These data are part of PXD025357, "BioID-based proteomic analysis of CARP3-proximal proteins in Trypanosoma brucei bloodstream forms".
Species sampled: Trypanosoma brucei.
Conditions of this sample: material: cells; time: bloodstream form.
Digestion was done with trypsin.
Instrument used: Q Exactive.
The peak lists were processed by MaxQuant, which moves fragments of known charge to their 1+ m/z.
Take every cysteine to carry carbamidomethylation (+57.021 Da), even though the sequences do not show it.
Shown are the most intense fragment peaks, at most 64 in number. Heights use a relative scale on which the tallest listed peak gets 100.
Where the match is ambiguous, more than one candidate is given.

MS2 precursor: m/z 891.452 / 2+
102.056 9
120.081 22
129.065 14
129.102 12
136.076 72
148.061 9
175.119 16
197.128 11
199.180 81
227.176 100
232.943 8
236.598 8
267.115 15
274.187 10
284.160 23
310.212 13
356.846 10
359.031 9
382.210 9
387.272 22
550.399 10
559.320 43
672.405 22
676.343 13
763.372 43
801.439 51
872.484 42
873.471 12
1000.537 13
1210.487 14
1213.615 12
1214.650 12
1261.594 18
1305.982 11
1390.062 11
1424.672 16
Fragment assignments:
175.12 → y1
274.19 → y2
387.27 → y3
559.32 → y5
672.41 → y6
801.44 → y7
872.48 → y8
1000.54 → y9
1424.67 → y12
227.18 → b2
199.18 → a2
102.06 → Imm-E
136.08 → Imm-Y
Assignment: LLMYNM[+15.9949]QAEIGDIVR (0.98)
Theoretical neutral mass: 1780.8852 Da; Bond coverage: 10 of 14; Measured neutral mass: 1780.889 Da; Stretches of unproven order: Y4-M6, G11-D12